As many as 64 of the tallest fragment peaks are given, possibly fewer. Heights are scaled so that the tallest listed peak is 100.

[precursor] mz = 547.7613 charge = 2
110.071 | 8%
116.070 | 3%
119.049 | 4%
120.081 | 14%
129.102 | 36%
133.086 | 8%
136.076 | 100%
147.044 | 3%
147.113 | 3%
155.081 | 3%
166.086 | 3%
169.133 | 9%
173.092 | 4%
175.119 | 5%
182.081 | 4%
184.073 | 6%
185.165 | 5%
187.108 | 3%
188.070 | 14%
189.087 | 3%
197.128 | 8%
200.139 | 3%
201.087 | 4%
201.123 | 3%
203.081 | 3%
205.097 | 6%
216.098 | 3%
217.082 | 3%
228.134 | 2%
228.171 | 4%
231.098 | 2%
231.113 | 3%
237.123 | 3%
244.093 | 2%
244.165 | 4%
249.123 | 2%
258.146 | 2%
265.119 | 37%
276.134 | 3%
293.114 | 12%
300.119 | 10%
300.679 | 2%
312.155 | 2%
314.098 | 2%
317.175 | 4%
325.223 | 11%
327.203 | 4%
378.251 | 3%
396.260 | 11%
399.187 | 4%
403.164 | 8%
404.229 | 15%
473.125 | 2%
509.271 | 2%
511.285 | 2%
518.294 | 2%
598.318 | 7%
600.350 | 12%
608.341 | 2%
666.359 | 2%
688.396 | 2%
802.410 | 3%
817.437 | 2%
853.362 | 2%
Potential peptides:
1. YESDPVKAW (almost certain, 99%)
Modified residues: none
Molecular formula: C51H71N11O16
Calculated mass: 1093.5080 Da
Mass error: +0.0 ppm
Observed mass: 1093.508 Da
Order taken from the database: Y1-E2, S3-D4, P5-V6
Interpreted peaks:
136.076 → immonium Y
169.133 → internal-PV-CO
189.087 → internal-ES-CO
197.128 → internal-PV
200.139 → internal-KA
205.097 → y1
217.082 → internal-ES
228.171 → internal-VK
265.119 → a2
276.134 → y2
293.114 → b2
300.119 → internal-SDP
300.679 → y5^2+
312.155 → internal-DPV
325.223 → internal-PVK
396.260 → internal-PVKA
399.187 → internal-SDPV
404.229 → y3
600.350 → y5
802.410 → y7

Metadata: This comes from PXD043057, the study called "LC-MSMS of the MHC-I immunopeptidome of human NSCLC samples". Origin (species): Homo sapiens. Sample conditions: material: lung tumor tissue; clinical group: non-small cell lung carcinoma; extract: MHC class I immunoprecipitation (W6/32), eluted peptides. Protease: none. The experiment used orbitrap as its mass spectrometer.